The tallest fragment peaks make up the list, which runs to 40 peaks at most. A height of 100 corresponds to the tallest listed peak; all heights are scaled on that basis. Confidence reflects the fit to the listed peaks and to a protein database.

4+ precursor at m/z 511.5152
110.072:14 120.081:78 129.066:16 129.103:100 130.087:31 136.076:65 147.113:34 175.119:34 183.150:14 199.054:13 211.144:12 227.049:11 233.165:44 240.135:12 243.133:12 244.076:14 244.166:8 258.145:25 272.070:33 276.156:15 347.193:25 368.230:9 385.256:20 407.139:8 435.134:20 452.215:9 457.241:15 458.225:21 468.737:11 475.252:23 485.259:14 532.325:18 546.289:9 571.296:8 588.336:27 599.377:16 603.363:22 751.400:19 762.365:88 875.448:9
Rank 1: GRRDPPAADSTTSQAFPLR
ID confidence: 90%
Modifications: none
Monoisotopic mass: 2042.0293 Da
Share of listed intensity explained: 24%
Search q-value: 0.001
Observed mass: 2042.032 Da
Matched peaks:
imm(F): 120.081
y1: 175.119
internal PAA: 240.135
b4++: 243.133
y3-NH3: 368.230
y3: 385.256
internal PPAAD: 452.215
b9++: 468.737
b4: 485.259
y4: 532.325
y5: 603.363

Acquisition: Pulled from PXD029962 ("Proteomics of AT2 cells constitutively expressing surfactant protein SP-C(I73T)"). The sample was obtained from Mus musculus. Experimental condition: strain: C57BL/6J; material: isolated lung alveolar type 2 cells; genotype: wild type (WT/CreERT). The peptides come from proteins digested with trypsin. Instrument: Q Exactive HF, HCD.